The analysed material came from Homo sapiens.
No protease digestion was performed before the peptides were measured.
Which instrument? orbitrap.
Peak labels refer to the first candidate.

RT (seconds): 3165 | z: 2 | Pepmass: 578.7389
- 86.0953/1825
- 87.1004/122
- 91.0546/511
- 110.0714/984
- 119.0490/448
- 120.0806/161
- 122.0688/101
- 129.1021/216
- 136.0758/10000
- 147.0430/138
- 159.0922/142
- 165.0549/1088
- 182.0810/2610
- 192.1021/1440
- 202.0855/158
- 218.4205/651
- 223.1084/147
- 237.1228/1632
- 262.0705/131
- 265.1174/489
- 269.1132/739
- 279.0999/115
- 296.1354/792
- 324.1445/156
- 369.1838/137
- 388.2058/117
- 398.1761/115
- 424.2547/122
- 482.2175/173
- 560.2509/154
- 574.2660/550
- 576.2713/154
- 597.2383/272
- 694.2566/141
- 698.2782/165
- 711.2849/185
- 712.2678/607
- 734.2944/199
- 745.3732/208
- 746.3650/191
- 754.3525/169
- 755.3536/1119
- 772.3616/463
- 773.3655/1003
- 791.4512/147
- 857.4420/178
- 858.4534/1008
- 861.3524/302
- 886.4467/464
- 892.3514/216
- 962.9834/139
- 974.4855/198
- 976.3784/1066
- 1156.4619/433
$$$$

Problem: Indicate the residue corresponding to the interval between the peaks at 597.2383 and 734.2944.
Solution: Delta = 137.0561; match: histidine (H) (residue mass 137.0589).

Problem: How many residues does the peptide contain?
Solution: Number of residues: 9.

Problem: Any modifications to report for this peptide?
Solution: Modifications to report: none.

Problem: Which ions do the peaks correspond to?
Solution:
m/z 182.0810: y1
m/z 597.2383: y4
m/z 734.2944: y5
m/z 892.3514: y7
m/z 265.1174: b2
m/z 560.2509: b5
m/z 861.3524: b7
m/z 279.0999: y2-NH3
m/z 976.3784: y8-NH3
m/z 237.1228: a2
m/z 1156.4619: p
m/z 296.1354: TGH internal
m/z 324.1445: HW internal
m/z 482.2175: TGHW internal
m/z 110.0714: imm. H
m/z 136.0758: imm. Y
m/z 159.0922: imm. W

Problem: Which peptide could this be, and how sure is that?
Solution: YTTGHWDNY (very high)

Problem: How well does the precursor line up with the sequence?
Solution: The m/z should be 578.7383 in theory, so the error is +1.0 ppm.